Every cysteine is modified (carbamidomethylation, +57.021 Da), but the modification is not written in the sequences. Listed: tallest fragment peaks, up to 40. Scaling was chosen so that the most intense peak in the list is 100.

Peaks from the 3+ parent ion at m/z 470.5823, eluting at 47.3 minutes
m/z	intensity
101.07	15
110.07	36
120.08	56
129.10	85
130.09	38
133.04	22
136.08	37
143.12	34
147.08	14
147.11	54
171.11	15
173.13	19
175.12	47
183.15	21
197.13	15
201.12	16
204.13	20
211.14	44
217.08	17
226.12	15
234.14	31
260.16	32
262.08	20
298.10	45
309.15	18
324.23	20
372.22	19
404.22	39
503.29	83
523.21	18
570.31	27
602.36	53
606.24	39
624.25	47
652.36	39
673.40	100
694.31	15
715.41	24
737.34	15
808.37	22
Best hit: CHPQTIAVVQTR, secure, 99%
Elemental formula: C59H100N20O18S
Intensity explained: 49%
Backbone bonds with an ion: 8 of 11
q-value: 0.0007
From protein: Glycine dehydrogenase (decarboxylating), mitochondrial (Gldc, Q91W43)
Measured neutral mass: 1408.725 Da
Labelled peaks:
| m/z | ion |
|---|---|
| 673.40 | y6 |
| 503.29 | y4 |
| 602.36 | y5 |
| 175.12 | y1 |
| 624.25 | b5 |
| 298.10 | b2 |
| 606.24 | b5-18 |
| 404.22 | y3 |
| 110.07 | Imm-H |
| 143.12 | int AV-28 |
| 133.04 | a1 |
| 808.37 | b7 |
| 523.21 | b4 |
| 737.34 | b6 |
| 101.07 | Imm-Q |
| 226.12 | int PQ |
| 171.11 | int AV |

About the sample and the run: Derived from Mus musculus. Experimental condition: genotype: wild type. The enzyme used for digestion was trypsin. Spectra from Q Exactive Plus, fragmentation method HCD.